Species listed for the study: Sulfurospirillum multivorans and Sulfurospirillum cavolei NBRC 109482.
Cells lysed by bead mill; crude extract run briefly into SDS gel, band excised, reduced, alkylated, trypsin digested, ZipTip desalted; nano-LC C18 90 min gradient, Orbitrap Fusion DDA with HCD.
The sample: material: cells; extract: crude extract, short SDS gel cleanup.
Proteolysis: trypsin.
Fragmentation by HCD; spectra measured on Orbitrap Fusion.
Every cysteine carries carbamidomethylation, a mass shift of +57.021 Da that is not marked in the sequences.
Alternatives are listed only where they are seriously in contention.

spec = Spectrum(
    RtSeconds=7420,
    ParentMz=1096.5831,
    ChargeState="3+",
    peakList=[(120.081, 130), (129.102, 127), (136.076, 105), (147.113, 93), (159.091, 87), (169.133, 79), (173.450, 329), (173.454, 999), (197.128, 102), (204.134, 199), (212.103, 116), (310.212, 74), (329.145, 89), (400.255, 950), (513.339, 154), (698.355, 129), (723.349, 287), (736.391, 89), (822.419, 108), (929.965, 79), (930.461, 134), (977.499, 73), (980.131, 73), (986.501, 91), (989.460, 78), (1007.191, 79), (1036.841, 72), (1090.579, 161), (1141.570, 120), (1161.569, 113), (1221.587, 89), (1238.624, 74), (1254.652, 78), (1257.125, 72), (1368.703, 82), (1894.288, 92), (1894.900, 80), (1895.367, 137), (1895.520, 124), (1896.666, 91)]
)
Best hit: GIAANHSLFSYPVLMAADILLYDAEVIPVGK - 90%
Calculated mass: 3286.7312 Da
Error: -1.1 ppm
Backbone bonds with an ion: 9 of 30
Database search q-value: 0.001
Protein match: Tryptophan--tRNA ligase (trpS, A0AA86APV8)
Location: 114-144
Protein's organism: Sulfurospirillum multivorans
Order not fixed by the main ion series: G1-Y11, P12-D18, Y22-D23, A24-V26, P28-V29
Marked peaks: 120.081 = imm(F) | 129.102 = y1-H2O | 136.076 = imm(Y) | 147.113 = y1 | 204.134 = y2 | 310.212 = PVL internal | 400.255 = y4 | 513.339 = y5 | 929.965 = b18^2+ | 930.461 = b18^2+ isotope | 977.499 = b19-H2O^2+ | 986.501 = b19^2+ | 1090.579 = y10 | 1161.569 = b11 | 1238.624 = b23^2+